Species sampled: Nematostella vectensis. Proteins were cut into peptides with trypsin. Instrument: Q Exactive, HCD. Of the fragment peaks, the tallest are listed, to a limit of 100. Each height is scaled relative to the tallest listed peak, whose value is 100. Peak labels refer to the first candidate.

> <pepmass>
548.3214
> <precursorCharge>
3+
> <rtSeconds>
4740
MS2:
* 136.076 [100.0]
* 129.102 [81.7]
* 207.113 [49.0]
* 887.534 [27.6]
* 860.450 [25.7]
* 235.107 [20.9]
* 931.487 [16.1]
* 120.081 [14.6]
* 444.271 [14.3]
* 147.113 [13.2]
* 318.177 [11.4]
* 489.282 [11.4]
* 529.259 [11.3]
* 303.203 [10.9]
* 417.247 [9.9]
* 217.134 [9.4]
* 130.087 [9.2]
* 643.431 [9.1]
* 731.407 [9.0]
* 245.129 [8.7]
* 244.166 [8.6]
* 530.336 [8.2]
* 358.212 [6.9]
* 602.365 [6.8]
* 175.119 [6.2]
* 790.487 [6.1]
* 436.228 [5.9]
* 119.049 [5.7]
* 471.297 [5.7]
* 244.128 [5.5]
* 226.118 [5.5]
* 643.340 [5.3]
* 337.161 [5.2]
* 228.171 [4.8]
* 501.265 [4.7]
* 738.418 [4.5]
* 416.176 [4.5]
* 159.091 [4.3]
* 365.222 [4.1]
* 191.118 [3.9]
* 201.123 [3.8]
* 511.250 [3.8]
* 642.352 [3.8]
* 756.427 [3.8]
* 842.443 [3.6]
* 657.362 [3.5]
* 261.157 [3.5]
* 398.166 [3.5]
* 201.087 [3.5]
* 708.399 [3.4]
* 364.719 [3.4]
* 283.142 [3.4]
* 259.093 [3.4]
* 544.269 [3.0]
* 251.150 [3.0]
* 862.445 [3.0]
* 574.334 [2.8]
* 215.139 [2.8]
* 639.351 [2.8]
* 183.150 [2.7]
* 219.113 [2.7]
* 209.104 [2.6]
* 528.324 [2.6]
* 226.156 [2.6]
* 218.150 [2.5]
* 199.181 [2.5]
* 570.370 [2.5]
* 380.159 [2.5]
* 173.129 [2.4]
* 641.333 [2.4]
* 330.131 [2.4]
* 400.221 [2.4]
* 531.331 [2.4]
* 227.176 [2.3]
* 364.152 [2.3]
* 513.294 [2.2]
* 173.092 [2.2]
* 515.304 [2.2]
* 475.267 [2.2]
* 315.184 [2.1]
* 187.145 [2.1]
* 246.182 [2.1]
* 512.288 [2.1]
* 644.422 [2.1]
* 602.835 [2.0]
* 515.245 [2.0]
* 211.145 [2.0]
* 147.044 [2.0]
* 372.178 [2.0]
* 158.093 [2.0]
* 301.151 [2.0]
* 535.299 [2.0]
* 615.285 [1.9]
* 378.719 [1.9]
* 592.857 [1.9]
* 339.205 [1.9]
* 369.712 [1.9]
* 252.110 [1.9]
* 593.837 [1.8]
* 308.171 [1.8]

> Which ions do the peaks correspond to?
Imm-F (120.081) | y1-H2O (129.102) | y1-NH3 (130.087) | y1 (147.113) | b2-NH3 (211.145) | b2 (228.171) | y2-NH3 (244.128) | y2 (261.157) | y3-NH3 (301.151) | y3 (318.177) | int(IPF) (358.212) | b7-H2O(2+) (369.712) | b7(2+) (378.719) | b4 (400.221) | int(KGDD) (416.176) | y4 (417.247) | y8(2+) (444.271) | int(IPFL) (471.297) | b5 (515.245) | y5 (530.336) | b6 (643.340) | y13(2+) (708.399) | b7-H2O (738.418) | b7 (756.427) | y7 (790.487) | y8 (887.534)

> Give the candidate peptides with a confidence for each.
VKGDDKIPFLLVGNK - secure

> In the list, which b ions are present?
b2, b4, b5, b6 and b7.

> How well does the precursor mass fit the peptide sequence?
-1.8 ppm, based on a calculated m/z of 548.3224.

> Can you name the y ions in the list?
y1, y2, y3, y4, y5, y7, y8 and y13.